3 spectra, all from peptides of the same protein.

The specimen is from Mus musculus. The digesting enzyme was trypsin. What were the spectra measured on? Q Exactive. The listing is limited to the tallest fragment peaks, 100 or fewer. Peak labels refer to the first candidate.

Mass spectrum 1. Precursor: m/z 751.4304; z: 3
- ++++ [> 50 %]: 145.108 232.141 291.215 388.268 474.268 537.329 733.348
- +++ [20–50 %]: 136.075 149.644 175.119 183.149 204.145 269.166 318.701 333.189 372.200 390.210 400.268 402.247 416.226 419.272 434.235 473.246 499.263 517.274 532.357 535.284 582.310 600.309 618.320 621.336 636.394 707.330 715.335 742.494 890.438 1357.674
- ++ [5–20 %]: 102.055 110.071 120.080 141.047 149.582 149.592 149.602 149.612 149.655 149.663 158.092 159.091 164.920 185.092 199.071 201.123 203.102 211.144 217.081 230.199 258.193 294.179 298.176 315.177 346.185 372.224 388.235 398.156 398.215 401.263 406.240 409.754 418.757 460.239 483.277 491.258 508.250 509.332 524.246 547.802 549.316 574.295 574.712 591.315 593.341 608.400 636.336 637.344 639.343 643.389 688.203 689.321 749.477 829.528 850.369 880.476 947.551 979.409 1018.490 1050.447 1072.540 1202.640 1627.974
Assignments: 291.215 y1, 419.272 y2, 532.357 y3, 742.494 y5, 829.528 y6, 400.268 b3, 537.329 b4, 269.166 b4^2+, 636.394 b5, 318.701 b5^2+, 749.477 b6, 418.757 b7^2+, 483.277 b8^2+, 547.802 b9^2+, 591.315 b10^2+, 401.263 y2-H2O, 402.247 y2-NH3, 409.754 b7-H2O^2+, 947.551 b8-H2O, 474.268 b8-H2O^2+, 582.310 b10-H2O^2+, 509.332 a4, 608.400 a5, 298.176 int. LSP, 102.055 E immonium, 110.071 H immonium, 145.108 tag ion
Putative IDs:
  [+144.1021]-ALAHVLSEESELSPLLQK[+144.1021] (prob. 98%)

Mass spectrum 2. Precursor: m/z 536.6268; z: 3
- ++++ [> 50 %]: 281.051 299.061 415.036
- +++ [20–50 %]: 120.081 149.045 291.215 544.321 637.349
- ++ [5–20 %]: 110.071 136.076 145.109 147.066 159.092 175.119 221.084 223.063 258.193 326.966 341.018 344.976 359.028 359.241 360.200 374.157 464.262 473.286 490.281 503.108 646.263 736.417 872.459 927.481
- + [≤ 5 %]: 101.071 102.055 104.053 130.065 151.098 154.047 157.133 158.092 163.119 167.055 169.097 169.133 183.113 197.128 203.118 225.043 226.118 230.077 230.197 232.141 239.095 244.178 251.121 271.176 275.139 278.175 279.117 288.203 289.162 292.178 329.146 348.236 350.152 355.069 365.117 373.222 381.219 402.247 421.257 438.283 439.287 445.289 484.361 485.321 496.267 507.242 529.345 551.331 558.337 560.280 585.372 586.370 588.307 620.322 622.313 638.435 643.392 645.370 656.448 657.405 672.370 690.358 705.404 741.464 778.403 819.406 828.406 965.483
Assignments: 175.119 y1, 288.203 y2, 359.241 y3, 490.281 y4, 637.349 y5, 736.417 y6, 965.483 y8, 232.141 b1, 360.200 b2, 473.286 b3, 544.321 b4, 643.392 b5, 872.459 b7, 158.092 y1-NH3, 271.176 y2-NH3, 620.322 y5-NH3, 445.289 a3, 329.146 int. VND, 350.152 int. FMA, 101.071 Q immonium, 104.053 M immonium, 120.081 F immonium, 145.109 tag ion
Putative IDs:
  [+144.1021]-SQIAVNDVFMALR (prob. 99%)

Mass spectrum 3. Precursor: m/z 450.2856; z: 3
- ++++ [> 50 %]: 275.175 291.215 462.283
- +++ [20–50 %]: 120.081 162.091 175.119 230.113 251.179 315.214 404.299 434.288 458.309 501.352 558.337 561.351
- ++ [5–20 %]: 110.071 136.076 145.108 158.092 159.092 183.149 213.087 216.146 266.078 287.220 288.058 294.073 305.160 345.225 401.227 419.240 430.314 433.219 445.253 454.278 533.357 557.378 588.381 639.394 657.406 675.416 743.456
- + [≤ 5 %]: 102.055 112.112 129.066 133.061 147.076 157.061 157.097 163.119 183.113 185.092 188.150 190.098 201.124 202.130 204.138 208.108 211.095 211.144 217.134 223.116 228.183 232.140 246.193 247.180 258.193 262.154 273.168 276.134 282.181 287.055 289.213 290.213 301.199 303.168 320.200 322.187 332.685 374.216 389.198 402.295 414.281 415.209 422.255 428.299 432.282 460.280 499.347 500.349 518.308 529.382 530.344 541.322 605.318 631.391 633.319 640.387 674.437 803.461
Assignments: 291.215 y1, 404.299 y2, 501.352 y3, 251.179 y3^2+, 588.381 y4, 675.416 y5, 216.146 b1, 315.214 b2, 462.283 b3, 561.351 b4, 674.437 b5, 657.406 y5-H2O, 743.456 b6-H2O, 188.150 a1, 287.220 a2, 434.288 a3, 533.357 a4, 157.097 int. SP-CO, 183.113 int. LS-H2O, 183.149 int. PL-CO, 185.092 int. SP, 201.124 int. LS, 211.144 int. PL, 120.081 F immonium, 145.108 tag ion
Putative IDs:
  [+144.1021]-AVFVLSSPLK[+144.1021] (prob. 99%)

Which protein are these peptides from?
Sec1 family domain-containing protein 2 (Scfd2, Q8BTY8).

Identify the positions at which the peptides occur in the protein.
AVFVLSSPLK (73-82), ALAHVLSEESELSPLLQK (501-518), SQIAVNDVFMALR (533-545).

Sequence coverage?
41 of 684 residues; coverage 6%.